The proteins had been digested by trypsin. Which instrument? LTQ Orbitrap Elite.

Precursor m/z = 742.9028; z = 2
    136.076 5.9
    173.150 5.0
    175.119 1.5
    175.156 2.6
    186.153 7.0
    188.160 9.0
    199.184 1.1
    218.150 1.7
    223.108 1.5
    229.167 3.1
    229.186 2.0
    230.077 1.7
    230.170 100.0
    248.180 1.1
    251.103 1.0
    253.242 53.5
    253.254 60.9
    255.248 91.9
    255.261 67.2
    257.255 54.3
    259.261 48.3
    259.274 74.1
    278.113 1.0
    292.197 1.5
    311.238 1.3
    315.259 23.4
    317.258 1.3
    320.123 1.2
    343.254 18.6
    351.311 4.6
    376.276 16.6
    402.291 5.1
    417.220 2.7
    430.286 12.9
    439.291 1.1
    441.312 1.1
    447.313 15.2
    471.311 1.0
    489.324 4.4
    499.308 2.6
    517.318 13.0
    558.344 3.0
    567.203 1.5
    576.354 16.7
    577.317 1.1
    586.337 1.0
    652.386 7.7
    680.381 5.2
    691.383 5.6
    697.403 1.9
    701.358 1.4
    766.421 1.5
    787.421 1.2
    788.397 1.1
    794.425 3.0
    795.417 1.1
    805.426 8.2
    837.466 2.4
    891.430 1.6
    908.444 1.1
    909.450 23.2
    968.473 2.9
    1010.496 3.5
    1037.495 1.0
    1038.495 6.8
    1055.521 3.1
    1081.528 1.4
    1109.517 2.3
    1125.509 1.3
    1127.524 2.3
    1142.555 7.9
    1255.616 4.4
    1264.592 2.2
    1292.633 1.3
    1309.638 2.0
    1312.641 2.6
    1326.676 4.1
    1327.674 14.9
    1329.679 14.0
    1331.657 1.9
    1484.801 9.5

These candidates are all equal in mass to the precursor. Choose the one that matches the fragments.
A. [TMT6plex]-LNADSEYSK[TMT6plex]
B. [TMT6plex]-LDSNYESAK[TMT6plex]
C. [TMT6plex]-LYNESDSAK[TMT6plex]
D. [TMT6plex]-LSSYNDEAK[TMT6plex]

It's D: [TMT6plex]-LSSYNDEAK[TMT6plex]. Count the b and y ions that match: 4 for A, 6 for B, 6 for C and 14 for D.

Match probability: 0.99
Peak labels:
376.276 → y1
447.313 → y2
576.354 → y3
691.383 → y4
805.426 → y5
1055.521 → y7
1142.555 → y8
343.254 → b1
430.286 → b2
517.318 → b3
680.381 → b4
794.425 → b5
909.450 → b6
1038.495 → b7
558.344 → y3-H2O
787.421 → y5-H2O
788.397 → y5-NH3
499.308 → b3-H2O
315.259 → a1
402.291 → a2
489.324 → a3
652.386 → a4
1010.496 → a7
1484.801 → p
136.076 → immonium Y
230.170 → whole tag